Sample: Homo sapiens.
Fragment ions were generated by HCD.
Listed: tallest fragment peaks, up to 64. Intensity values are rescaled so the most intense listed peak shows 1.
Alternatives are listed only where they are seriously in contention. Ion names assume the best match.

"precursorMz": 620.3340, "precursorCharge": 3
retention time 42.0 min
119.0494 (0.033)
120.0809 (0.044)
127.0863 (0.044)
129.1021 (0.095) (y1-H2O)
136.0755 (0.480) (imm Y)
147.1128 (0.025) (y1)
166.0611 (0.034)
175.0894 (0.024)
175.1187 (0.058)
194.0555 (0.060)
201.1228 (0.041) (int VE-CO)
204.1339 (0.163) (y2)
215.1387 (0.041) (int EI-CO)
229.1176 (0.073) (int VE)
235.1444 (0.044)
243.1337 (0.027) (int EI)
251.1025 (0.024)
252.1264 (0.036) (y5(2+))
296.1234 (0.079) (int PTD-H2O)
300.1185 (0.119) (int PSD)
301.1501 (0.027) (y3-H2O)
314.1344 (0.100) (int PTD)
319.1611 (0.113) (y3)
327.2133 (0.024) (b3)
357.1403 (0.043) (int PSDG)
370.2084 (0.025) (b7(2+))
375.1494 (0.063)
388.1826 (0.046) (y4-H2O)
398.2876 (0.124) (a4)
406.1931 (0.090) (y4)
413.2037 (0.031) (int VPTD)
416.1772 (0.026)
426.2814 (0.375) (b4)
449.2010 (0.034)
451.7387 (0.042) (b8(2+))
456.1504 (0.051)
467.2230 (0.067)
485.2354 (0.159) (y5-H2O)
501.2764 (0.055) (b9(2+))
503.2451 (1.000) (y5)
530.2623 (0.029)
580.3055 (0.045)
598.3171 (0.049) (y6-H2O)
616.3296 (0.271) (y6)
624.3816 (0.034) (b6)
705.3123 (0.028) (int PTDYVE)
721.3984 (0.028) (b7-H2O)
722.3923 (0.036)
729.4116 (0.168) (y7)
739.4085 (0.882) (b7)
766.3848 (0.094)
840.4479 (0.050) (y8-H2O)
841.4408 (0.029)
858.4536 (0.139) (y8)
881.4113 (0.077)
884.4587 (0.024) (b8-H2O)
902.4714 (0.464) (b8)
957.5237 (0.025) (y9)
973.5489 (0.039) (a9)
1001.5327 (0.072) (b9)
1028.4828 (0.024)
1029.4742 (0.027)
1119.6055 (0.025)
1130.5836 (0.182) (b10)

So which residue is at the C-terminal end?
Lysine (K)

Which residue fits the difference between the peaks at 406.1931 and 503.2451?
The peaks are 97.0520 apart, matching proline (P) with residue mass 97.0528.

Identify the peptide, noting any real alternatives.
RGLVPTDYVEILPSDGK (confidence 99%)

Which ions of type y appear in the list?
y1, y2, y3, y4, y5, y6, y7, y8 and y9.

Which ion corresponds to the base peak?
It is y5 at m/z 503.2451: the last 5 residues (PSDGK), charge 1+.

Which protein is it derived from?
Sorting nexin-9 (SNX9, Q9Y5X1), residues 49 to 65.